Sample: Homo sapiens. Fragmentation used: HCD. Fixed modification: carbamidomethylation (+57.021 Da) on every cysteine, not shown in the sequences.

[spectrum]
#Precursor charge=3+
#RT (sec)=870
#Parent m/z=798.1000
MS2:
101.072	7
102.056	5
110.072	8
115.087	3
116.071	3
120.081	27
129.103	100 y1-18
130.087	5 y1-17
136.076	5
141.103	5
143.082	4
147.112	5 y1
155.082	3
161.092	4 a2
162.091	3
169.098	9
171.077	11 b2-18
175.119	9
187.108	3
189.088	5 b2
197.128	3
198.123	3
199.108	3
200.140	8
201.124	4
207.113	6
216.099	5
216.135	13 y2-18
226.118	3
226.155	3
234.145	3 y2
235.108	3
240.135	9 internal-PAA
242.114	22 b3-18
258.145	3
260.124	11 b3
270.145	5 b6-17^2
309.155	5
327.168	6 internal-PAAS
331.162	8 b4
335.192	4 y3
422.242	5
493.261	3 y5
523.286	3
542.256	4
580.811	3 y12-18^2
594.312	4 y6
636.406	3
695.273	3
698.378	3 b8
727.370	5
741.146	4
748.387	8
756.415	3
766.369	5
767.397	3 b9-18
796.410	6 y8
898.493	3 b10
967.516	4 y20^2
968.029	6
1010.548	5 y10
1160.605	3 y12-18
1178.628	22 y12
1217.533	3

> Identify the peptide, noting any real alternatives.
STAAKPAASITSKPATLTTTSATSK
Assignment confidence: 99%
Other possibilities: none close

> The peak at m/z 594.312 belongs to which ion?
The peak at m/z 594.312 comes from y6, that is, the last 6 residues (TSATSK), charge 1+.

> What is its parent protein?
BUB3-interacting and GLEBS motif-containing protein ZNF207 (ZNF207, O43670), residues 338 to 362.

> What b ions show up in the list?
b2, b3, b4, b8 and b10.